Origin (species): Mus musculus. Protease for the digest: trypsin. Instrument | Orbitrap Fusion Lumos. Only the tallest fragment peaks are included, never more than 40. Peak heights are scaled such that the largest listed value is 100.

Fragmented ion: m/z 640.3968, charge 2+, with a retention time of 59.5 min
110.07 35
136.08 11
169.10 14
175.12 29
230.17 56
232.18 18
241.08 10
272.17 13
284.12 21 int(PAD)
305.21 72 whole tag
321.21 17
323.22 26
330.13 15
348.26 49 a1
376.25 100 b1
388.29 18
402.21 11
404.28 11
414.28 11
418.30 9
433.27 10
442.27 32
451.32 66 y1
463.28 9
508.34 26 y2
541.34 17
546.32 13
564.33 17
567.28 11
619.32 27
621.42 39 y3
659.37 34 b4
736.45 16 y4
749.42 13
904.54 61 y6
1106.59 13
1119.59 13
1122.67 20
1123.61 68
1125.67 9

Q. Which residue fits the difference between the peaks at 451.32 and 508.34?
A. The gap equals 57.02 and corresponds to glycine (G), which has a residue mass of 57.02.

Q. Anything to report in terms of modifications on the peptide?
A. Yes. Present: a TMTpro tag on the N-terminus and a TMTpro tag on K7.

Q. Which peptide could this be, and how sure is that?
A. (tmtpro)-APADLGK(tmtpro)
Est. probability: 0.99

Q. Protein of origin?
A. Serine/threonine-protein kinase PLK1 (Plk1, Q07832), residues 13 to 19.

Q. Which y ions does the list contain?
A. y1, y2, y3, y4 and y6.

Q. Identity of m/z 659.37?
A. Peak m/z 659.37 -> b4: the first 4 residues (APAD), charge 1+.

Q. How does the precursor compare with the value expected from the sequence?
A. theoretical_mz=640.3969; error=-0.2 ppm.